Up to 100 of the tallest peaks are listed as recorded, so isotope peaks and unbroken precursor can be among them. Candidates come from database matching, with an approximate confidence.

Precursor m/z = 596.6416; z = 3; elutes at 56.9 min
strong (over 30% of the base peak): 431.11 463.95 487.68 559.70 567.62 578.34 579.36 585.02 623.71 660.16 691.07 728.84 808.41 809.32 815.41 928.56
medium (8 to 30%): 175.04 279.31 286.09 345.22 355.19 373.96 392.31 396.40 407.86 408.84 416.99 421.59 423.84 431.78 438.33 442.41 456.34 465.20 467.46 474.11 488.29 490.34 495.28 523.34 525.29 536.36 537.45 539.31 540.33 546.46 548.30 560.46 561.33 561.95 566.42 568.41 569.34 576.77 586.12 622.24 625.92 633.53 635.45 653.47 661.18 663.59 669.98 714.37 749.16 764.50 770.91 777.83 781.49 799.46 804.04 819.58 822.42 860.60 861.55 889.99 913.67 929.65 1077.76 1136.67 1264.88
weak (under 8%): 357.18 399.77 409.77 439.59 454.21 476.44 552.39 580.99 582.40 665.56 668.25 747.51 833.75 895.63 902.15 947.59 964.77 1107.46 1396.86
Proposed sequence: TASIYNPIIYIM[Oxidation]MNK, 55%; alternatively TASIYNPIIYIMM[Oxidation]NK, 40%
From protein: Rhodopsin (Rho, P51489); Residues: 297-311
What each peak is (best match):
b4-H2O 355.19
y3 392.31
b8^2+ 431.11
b9^2+ 487.68
b5 536.36
y4 539.31
b7 747.51
b13^2+ 764.50
y13^2+ 808.41
y6 815.41
b8 860.60
y7 928.56
y7 iso1 929.65
b10 1136.67
b12 1396.86

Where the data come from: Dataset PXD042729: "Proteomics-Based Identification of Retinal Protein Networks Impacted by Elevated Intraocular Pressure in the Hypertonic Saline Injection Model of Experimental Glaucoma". Source species: Rattus norvegicus. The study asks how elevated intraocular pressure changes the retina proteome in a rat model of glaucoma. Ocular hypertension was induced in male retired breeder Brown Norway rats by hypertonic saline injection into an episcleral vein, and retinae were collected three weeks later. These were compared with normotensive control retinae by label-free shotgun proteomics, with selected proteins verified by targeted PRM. Sample details: strain: Brown Norway; material: retina. Peptides were generated by digestion with trypsin. The instrument was LTQ Orbitrap Velos. Fragments were measured at unit resolution, so match them within 0.5 m/z.